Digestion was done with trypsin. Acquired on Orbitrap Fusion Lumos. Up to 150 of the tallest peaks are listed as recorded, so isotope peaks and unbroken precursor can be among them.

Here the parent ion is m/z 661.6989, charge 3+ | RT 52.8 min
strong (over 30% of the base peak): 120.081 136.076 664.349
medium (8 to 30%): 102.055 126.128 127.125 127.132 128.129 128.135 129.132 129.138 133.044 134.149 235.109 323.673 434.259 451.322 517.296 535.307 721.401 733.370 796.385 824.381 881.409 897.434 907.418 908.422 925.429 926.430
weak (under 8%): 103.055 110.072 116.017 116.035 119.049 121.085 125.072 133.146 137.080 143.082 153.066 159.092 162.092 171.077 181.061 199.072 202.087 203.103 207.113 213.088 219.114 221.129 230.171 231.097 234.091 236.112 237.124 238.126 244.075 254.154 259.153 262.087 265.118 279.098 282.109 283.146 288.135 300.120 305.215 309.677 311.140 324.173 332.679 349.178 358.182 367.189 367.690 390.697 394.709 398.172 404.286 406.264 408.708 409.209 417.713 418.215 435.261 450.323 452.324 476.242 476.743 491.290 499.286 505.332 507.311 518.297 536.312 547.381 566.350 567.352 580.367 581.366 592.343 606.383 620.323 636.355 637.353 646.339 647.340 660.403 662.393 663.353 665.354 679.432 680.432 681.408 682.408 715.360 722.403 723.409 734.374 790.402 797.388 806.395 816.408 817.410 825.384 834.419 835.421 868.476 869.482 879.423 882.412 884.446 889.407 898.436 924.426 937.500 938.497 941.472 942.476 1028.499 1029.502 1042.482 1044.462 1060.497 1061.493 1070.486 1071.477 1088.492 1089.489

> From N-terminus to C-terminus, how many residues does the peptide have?
A total of 11 residues.

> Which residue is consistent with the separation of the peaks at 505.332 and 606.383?
The spacing of 101.051 matches threonine (T), whose residue mass is 101.048.

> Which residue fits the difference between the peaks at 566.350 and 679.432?
A gap of 113.082 fits leucine or isoleucine (L/I), residue mass 113.084.

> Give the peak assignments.
immonium F: 120.08
immonium F M+1: 121.09
reporter ion: 126.13
reporter ion: 127.13
reporter ion: 127.13
reporter ion: 128.13
reporter ion: 128.14
reporter ion: 129.13
reporter ion: 129.14
immonium C(cam): 133.04
reporter ion: 133.15
reporter ion: 134.15
immonium Y: 136.08
immonium Y M+1: 137.08
cleaved tag: 305.22
b1: 406.26
y1: 451.32
y1 M+1: 452.32
b2: 505.33
y2: 566.35
y2 M+1: 567.35
b3: 606.38
y3: 679.43
y3 M+1: 680.43
b4: 721.40
b4 M+1: 722.40
b4 M+2: 723.41
b5: 868.48
b5 M+1: 869.48
b6: 1028.50
b6 M+1: 1029.50

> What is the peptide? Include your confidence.
(+304.21)-TVTDFC(+57.02)YLLDK(+304.21) 99%

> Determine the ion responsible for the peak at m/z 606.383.
The signal at m/z 606.383 corresponds to b3, namely the first 3 residues (TVT), charge 1+.

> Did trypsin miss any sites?
Count: 0.